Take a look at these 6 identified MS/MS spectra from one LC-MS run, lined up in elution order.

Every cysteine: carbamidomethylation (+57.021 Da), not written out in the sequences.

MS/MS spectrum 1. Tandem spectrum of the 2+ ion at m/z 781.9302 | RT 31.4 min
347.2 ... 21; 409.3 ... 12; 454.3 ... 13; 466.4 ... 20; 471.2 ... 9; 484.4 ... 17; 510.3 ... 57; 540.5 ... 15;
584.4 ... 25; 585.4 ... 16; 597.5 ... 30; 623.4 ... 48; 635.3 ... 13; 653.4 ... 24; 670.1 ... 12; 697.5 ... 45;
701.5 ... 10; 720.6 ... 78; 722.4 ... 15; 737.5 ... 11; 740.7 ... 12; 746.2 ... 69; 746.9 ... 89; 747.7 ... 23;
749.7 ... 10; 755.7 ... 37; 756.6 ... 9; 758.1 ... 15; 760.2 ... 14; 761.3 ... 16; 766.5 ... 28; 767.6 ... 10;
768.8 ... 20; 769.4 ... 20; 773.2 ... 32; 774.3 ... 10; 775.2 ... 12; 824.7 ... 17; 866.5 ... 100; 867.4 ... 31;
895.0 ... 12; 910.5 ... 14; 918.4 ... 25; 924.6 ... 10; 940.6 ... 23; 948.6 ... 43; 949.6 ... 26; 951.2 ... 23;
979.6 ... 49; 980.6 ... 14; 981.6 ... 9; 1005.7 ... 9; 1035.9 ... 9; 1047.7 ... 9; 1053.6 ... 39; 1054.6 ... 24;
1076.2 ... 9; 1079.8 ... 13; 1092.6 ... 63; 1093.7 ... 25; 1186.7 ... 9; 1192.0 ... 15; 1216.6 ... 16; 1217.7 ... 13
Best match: AGDQVLISGVIYTAR [very strong, 99%]
Explained peaks:
347.2 ... 21 (y3); 409.3 ... 12 (?); 454.3 ... 13 (b5-17); 466.4 ... 20 (?); 471.2 ... 9 (b5); 484.4 ... 17 (?); 510.3 ... 57 (y4); 540.5 ... 15 (?);
584.4 ... 25 (b6); 585.4 ... 16 (?); 597.5 ... 30 (?); 623.4 ... 48 (y5); 635.3 ... 13 (?); 653.4 ... 24 (?); 670.1 ... 12 (?); 697.5 ... 45 (b7);
701.5 ... 10 (?); 720.6 ... 78 (?); 722.4 ... 15 (y6); 737.5 ... 11 (?); 740.7 ... 12 (?); 746.2 ... 69 (?); 746.9 ... 89 (y14^2+); 747.7 ... 23 (?);
749.7 ... 10 (?); 755.7 ... 37 (?); 756.6 ... 9 (?); 758.1 ... 15 (?); 760.2 ... 14 (?); 761.3 ... 16 (?); 766.5 ... 28 (b8-18); 767.6 ... 10 (b8-18 isotope);
768.8 ... 20 (?); 769.4 ... 20 (?); 773.2 ... 32 (parent-18^2+); 774.3 ... 10 (?); 775.2 ... 12 (?); 824.7 ... 17 (?); 866.5 ... 100 (y8); 867.4 ... 31 (y8 isotope);
895.0 ... 12 (?); 910.5 ... 14 (?); 918.4 ... 25 (?); 924.6 ... 10 (?); 940.6 ... 23 (b10); 948.6 ... 43 (?); 949.6 ... 26 (?); 951.2 ... 23 (?);
979.6 ... 49 (y9); 980.6 ... 14 (y9 isotope); 981.6 ... 9 (?); 1005.7 ... 9 (?); 1035.9 ... 9 (?); 1047.7 ... 9 (?); 1053.6 ... 39 (b11); 1054.6 ... 24 (b11 isotope);
1076.2 ... 9 (?); 1079.8 ... 13 (?); 1092.6 ... 63 (y10); 1093.7 ... 25 (y10 isotope); 1186.7 ... 9 (?); 1192.0 ... 15 (?); 1216.6 ... 16 (b12); 1217.7 ... 13 (b12 isotope)

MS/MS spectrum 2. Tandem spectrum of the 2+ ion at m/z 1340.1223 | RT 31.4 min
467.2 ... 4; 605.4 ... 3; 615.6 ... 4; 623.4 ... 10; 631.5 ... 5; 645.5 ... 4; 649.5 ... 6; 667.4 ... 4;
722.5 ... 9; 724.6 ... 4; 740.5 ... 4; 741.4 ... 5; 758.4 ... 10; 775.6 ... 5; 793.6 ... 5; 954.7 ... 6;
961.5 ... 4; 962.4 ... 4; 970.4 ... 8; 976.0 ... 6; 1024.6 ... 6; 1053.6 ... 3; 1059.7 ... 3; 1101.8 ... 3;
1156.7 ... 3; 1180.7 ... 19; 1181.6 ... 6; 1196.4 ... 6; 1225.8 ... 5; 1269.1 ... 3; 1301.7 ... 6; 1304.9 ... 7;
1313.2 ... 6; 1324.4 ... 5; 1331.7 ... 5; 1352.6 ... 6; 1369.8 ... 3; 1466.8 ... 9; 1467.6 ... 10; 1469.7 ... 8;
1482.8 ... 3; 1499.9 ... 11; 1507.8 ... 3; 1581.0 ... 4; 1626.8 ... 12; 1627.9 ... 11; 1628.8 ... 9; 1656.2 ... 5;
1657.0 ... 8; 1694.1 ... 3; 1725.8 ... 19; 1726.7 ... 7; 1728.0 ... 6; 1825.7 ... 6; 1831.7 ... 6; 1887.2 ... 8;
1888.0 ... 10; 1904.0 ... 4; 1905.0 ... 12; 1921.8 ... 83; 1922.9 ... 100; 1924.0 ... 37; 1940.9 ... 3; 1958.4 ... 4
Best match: ACGLVSGIPVVCGGGDGVCAAVGTGCTK [strong, 90%]
Explained peaks:
467.2 ... 4 (?); 605.4 ... 3 (y6-18); 615.6 ... 4 (?); 623.4 ... 10 (y6); 631.5 ... 5 (?); 645.5 ... 4 (b7); 649.5 ... 6 (?); 667.4 ... 4 (?);
722.5 ... 9 (y7); 724.6 ... 4 (?); 740.5 ... 4 (b8-18); 741.4 ... 5 (?); 758.4 ... 10 (b8); 775.6 ... 5 (y8-18); 793.6 ... 5 (y8); 954.7 ... 6 (b10);
961.5 ... 4 (y20^2+); 962.4 ... 4 (?); 970.4 ... 8 (?); 976.0 ... 6 (?); 1024.6 ... 6 (y10); 1053.6 ... 3 (b11); 1059.7 ... 3 (?); 1101.8 ... 3 (?);
1156.7 ... 3 (?); 1180.7 ... 19 (y12); 1181.6 ... 6 (y12 isotope); 1196.4 ... 6 (y25^2+); 1225.8 ... 5 (?); 1269.1 ... 3 (?); 1301.7 ... 6 (?); 1304.9 ... 7 (y27^2+);
1313.2 ... 6 (?); 1324.4 ... 5 (?); 1331.7 ... 5 (?); 1352.6 ... 6 (y14); 1369.8 ... 3 (?); 1466.8 ... 9 (y16); 1467.6 ... 10 (y16 isotope); 1469.7 ... 8 (?);
1482.8 ... 3 (b16-17); 1499.9 ... 11 (b16); 1507.8 ... 3 (?); 1581.0 ... 4 (?); 1626.8 ... 12 (y17); 1627.9 ... 11 (y17 isotope); 1628.8 ... 9 (?); 1656.2 ... 5 (?);
1657.0 ... 8 (?); 1694.1 ... 3 (?); 1725.8 ... 19 (y18); 1726.7 ... 7 (y18 isotope); 1728.0 ... 6 (?); 1825.7 ... 6 (?); 1831.7 ... 6 (?); 1887.2 ... 8 (?);
1888.0 ... 10 (?); 1904.0 ... 4 (y20-18); 1905.0 ... 12 (y20-17); 1921.8 ... 83 (y20); 1922.9 ... 100 (y20 isotope); 1924.0 ... 37 (?); 1940.9 ... 3 (?); 1958.4 ... 4 (?)

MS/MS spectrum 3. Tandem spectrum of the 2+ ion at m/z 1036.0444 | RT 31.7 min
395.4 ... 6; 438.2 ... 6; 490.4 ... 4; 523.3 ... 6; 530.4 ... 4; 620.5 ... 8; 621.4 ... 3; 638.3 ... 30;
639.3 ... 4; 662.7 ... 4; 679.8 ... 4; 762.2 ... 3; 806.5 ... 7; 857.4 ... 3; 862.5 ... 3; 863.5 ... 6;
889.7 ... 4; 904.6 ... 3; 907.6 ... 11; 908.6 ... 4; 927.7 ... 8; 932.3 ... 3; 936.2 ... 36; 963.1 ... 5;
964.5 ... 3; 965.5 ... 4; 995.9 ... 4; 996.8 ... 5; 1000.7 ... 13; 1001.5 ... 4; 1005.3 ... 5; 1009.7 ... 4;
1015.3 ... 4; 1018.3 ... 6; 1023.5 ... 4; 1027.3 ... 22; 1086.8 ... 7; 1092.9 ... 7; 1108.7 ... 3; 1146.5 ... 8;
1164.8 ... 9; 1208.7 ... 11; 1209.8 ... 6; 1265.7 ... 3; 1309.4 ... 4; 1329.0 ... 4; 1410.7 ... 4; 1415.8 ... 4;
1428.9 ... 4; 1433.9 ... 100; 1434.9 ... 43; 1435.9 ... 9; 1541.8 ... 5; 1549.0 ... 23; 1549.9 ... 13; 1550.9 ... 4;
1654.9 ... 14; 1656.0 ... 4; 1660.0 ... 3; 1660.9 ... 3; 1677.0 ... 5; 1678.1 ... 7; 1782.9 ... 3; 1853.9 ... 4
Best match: SIGHQDPGATSITYLIQAAK [very strong, 99%]
Explained peaks:
395.4 ... 6 (?); 438.2 ... 6 (?); 490.4 ... 4 (?); 523.3 ... 6 (b5); 530.4 ... 4 (y5); 620.5 ... 8 (b6-18); 621.4 ... 3 (?); 638.3 ... 30 (b6);
639.3 ... 4 (b6 isotope); 662.7 ... 4 (?); 679.8 ... 4 (?); 762.2 ... 3 (?); 806.5 ... 7 (y7); 857.4 ... 3 (?); 862.5 ... 3 (?); 863.5 ... 6 (b9);
889.7 ... 4 (?); 904.6 ... 3 (?); 907.6 ... 11 (y8); 908.6 ... 4 (y8 isotope); 927.7 ... 8 (?); 932.3 ... 3 (?); 936.2 ... 36 (y18^2+); 963.1 ... 5 (?);
964.5 ... 3 (b10); 965.5 ... 4 (?); 995.9 ... 4 (?); 996.8 ... 5 (?); 1000.7 ... 13 (?); 1001.5 ... 4 (?); 1005.3 ... 5 (?); 1009.7 ... 4 (?);
1015.3 ... 4 (?); 1018.3 ... 6 (?); 1023.5 ... 4 (?); 1027.3 ... 22 (parent-18^2+); 1086.8 ... 7 (?); 1092.9 ... 7 (?); 1108.7 ... 3 (?); 1146.5 ... 8 (b12-18);
1164.8 ... 9 (b12); 1208.7 ... 11 (y11); 1209.8 ... 6 (y11 isotope); 1265.7 ... 3 (b13); 1309.4 ... 4 (?); 1329.0 ... 4 (?); 1410.7 ... 4 (b14-18); 1415.8 ... 4 (y14-18);
1428.9 ... 4 (?); 1433.9 ... 100 (y14); 1434.9 ... 43 (y14 isotope); 1435.9 ... 9 (?); 1541.8 ... 5 (b15); 1549.0 ... 23 (y15); 1549.9 ... 13 (y15 isotope); 1550.9 ... 4 (?);
1654.9 ... 14 (b16); 1656.0 ... 4 (b16 isotope); 1660.0 ... 3 (y16-17); 1660.9 ... 3 (y16-17 isotope); 1677.0 ... 5 (y16); 1678.1 ... 7 (y16 isotope); 1782.9 ... 3 (b17); 1853.9 ... 4 (?)

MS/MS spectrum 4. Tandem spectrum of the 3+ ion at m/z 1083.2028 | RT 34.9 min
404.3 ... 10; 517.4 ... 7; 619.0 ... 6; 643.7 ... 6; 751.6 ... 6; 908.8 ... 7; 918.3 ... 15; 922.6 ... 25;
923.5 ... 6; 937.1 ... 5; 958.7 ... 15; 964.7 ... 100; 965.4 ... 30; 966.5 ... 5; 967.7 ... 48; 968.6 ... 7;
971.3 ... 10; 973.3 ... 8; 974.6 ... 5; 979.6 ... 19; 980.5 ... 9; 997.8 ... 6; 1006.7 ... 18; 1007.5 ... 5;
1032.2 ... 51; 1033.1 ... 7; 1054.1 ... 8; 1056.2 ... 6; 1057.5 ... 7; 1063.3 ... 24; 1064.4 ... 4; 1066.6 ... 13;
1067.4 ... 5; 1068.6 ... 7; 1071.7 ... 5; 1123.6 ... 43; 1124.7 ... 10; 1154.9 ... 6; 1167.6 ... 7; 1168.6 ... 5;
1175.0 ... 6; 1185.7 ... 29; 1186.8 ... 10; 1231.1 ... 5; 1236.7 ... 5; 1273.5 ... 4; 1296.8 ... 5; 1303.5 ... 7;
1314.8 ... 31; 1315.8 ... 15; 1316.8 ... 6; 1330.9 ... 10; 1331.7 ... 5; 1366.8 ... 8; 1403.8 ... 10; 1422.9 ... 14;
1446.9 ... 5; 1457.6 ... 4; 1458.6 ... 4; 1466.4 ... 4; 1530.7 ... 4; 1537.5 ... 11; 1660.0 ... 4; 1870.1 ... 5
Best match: ETLVLSGSGEVIEPDDDIAAIGSGGNYALSAAR [strong, 90%]
Explained peaks:
404.3 ... 10 (y4); 517.4 ... 7 (y5); 619.0 ... 6 (y13^2+); 643.7 ... 6 (?); 751.6 ... 6 (y7); 908.8 ... 7 (?); 918.3 ... 15 (?); 922.6 ... 25 (y9);
923.5 ... 6 (y9 isotope); 937.1 ... 5 (?); 958.7 ... 15 (y20-18^2+); 964.7 ... 100 (?); 965.4 ... 30 (?); 966.5 ... 5 (?); 967.7 ... 48 (y20^2+); 968.6 ... 7 (?);
971.3 ... 10 (b19^2+); 973.3 ... 8 (?); 974.6 ... 5 (?); 979.6 ... 19 (y10); 980.5 ... 9 (y10 isotope); 997.8 ... 6 (b20-18^2+); 1006.7 ... 18 (b20^2+); 1007.5 ... 5 (?);
1032.2 ... 51 (y21^2+); 1033.1 ... 7 (?); 1054.1 ... 8 (b21-18^2+); 1056.2 ... 6 (?); 1057.5 ... 7 (?); 1063.3 ... 24 (b21^2+); 1064.4 ... 4 (?); 1066.6 ... 13 (y11);
1067.4 ... 5 (y11 isotope); 1068.6 ... 7 (?); 1071.7 ... 5 (?); 1123.6 ... 43 (y12); 1124.7 ... 10 (y12 isotope); 1154.9 ... 6 (?); 1167.6 ... 7 (b12-18); 1168.6 ... 5 (b12-18 isotope);
1175.0 ... 6 (?); 1185.7 ... 29 (b12); 1186.8 ... 10 (b12 isotope); 1231.1 ... 5 (y25^2+); 1236.7 ... 5 (y13); 1273.5 ... 4 (?); 1296.8 ... 5 (b13-18); 1303.5 ... 7 (?);
1314.8 ... 31 (b13); 1315.8 ... 15 (b13 isotope); 1316.8 ... 6 (?); 1330.9 ... 10 (b27^2+); 1331.7 ... 5 (?); 1366.8 ... 8 (?); 1403.8 ... 10 (?); 1422.9 ... 14 (b29^2+);
1446.9 ... 5 (?); 1457.6 ... 4 (?); 1458.6 ... 4 (?); 1466.4 ... 4 (b30^2+); 1530.7 ... 4 (?); 1537.5 ... 11 (b32^2+); 1660.0 ... 4 (?); 1870.1 ... 5 (?)

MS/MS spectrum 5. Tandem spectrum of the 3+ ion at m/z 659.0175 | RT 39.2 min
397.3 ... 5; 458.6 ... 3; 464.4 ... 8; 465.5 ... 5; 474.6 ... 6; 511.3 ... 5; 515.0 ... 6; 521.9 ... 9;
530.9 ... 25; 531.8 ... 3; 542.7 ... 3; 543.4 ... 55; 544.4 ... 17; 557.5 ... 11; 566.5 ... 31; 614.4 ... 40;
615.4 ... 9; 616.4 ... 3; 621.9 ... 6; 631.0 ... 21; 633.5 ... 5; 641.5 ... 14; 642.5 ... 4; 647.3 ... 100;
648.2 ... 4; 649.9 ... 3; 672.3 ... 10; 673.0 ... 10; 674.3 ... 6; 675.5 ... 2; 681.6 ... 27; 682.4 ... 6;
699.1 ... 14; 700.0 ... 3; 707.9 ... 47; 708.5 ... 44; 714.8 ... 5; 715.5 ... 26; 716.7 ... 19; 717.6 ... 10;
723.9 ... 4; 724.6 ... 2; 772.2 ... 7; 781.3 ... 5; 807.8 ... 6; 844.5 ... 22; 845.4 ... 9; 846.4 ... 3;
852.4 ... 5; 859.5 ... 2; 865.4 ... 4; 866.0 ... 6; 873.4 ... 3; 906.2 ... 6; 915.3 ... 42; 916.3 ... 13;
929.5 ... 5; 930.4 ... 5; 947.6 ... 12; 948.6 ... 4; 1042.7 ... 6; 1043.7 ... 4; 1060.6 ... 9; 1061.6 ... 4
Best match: ETLANYLAAIAETAPEAVK [very strong, 99%]
Explained peaks:
397.3 ... 5 (b4-18); 458.6 ... 3 (?); 464.4 ... 8 (?); 465.5 ... 5 (?); 474.6 ... 6 (?); 511.3 ... 5 (b5-18); 515.0 ... 6 (?); 521.9 ... 9 (b10-18^2+);
530.9 ... 25 (b10^2+); 531.8 ... 3 (?); 542.7 ... 3 (?); 543.4 ... 55 (y5); 544.4 ... 17 (y5 isotope); 557.5 ... 11 (b11-18^2+); 566.5 ... 31 (b11^2+); 614.4 ... 40 (y6);
615.4 ... 9 (y6 isotope); 616.4 ... 3 (?); 621.9 ... 6 (?); 631.0 ... 21 (b12^2+); 633.5 ... 5 (?); 641.5 ... 14 (?); 642.5 ... 4 (?); 647.3 ... 100 (?);
648.2 ... 4 (?); 649.9 ... 3 (?); 672.3 ... 10 (b13-18^2+); 673.0 ... 10 (?); 674.3 ... 6 (?); 675.5 ... 2 (?); 681.6 ... 27 (b13^2+); 682.4 ... 6 (?);
699.1 ... 14 (?); 700.0 ... 3 (?); 707.9 ... 47 (b14-18^2+); 708.5 ... 44 (?); 714.8 ... 5 (?); 715.5 ... 26 (y7); 716.7 ... 19 (?); 717.6 ... 10 (?);
723.9 ... 4 (?); 724.6 ... 2 (?); 772.2 ... 7 (?); 781.3 ... 5 (?); 807.8 ... 6 (?); 844.5 ... 22 (y8); 845.4 ... 9 (y8 isotope); 846.4 ... 3 (?);
852.4 ... 5 (?); 859.5 ... 2 (?); 865.4 ... 4 (?); 866.0 ... 6 (?); 873.4 ... 3 (?); 906.2 ... 6 (?); 915.3 ... 42 (b18^2+); 916.3 ... 13 (?);
929.5 ... 5 (b9-18); 930.4 ... 5 (?); 947.6 ... 12 (b9); 948.6 ... 4 (b9 isotope); 1042.7 ... 6 (?); 1043.7 ... 4 (?); 1060.6 ... 9 (b10); 1061.6 ... 4 (b10 isotope)

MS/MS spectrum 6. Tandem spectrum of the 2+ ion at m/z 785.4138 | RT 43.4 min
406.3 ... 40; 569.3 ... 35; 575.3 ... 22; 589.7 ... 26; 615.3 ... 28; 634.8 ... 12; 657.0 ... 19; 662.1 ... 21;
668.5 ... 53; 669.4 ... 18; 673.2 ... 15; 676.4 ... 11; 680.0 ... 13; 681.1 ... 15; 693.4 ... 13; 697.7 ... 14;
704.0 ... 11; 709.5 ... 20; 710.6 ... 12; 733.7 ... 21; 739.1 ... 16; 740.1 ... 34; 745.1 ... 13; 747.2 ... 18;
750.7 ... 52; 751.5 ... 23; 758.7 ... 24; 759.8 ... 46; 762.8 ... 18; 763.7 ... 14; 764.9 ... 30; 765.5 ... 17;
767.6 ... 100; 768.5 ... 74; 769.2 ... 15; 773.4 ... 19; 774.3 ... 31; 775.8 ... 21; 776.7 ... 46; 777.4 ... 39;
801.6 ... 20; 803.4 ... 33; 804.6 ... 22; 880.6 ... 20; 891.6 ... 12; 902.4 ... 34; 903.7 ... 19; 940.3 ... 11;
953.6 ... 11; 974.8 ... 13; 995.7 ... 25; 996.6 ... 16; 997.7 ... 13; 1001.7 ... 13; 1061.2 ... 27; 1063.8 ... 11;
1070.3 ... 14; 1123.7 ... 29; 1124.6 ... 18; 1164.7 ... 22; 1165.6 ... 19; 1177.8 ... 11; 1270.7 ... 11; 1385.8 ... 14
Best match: ALDFGADIVVYSATK [very strong, 99%]
Explained peaks:
406.3 ... 40 (y4); 569.3 ... 35 (y5); 575.3 ... 22 (b6); 589.7 ... 26 (?); 615.3 ... 28 (?); 634.8 ... 12 (?); 657.0 ... 19 (?); 662.1 ... 21 (?);
668.5 ... 53 (y6); 669.4 ... 18 (y6 isotope); 673.2 ... 15 (?); 676.4 ... 11 (?); 680.0 ... 13 (?); 681.1 ... 15 (?); 693.4 ... 13 (y13^2+); 697.7 ... 14 (?);
704.0 ... 11 (?); 709.5 ... 20 (?); 710.6 ... 12 (?); 733.7 ... 21 (?); 739.1 ... 16 (?); 740.1 ... 34 (?); 745.1 ... 13 (?); 747.2 ... 18 (?);
750.7 ... 52 (?); 751.5 ... 23 (?); 758.7 ... 24 (?); 759.8 ... 46 (?); 762.8 ... 18 (?); 763.7 ... 14 (?); 764.9 ... 30 (?); 765.5 ... 17 (?);
767.6 ... 100 (y7); 768.5 ... 74 (?); 769.2 ... 15 (?); 773.4 ... 19 (?); 774.3 ... 31 (?); 775.8 ... 21 (?); 776.7 ... 46 (parent-18^2+); 777.4 ... 39 (?);
801.6 ... 20 (?); 803.4 ... 33 (b8); 804.6 ... 22 (?); 880.6 ... 20 (y8); 891.6 ... 12 (?); 902.4 ... 34 (b9); 903.7 ... 19 (?); 940.3 ... 11 (?);
953.6 ... 11 (?); 974.8 ... 13 (?); 995.7 ... 25 (y9); 996.6 ... 16 (y9 isotope); 997.7 ... 13 (?); 1001.7 ... 13 (b10); 1061.2 ... 27 (?); 1063.8 ... 11 (?);
1070.3 ... 14 (?); 1123.7 ... 29 (y11); 1124.6 ... 18 (y11 isotope); 1164.7 ... 22 (b11); 1165.6 ... 19 (b11 isotope); 1177.8 ... 11 (?); 1270.7 ... 11 (y12); 1385.8 ... 14 (y13)

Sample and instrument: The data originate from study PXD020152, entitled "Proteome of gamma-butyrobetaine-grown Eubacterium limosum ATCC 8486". The origin of the sample is Eubacterium limosum. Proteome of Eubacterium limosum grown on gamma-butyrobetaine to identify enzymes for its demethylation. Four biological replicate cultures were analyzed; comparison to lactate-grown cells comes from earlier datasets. The protease here was trypsin. Recorded on Orbitrap Fusion. Fragment tolerance: 0.5 m/z.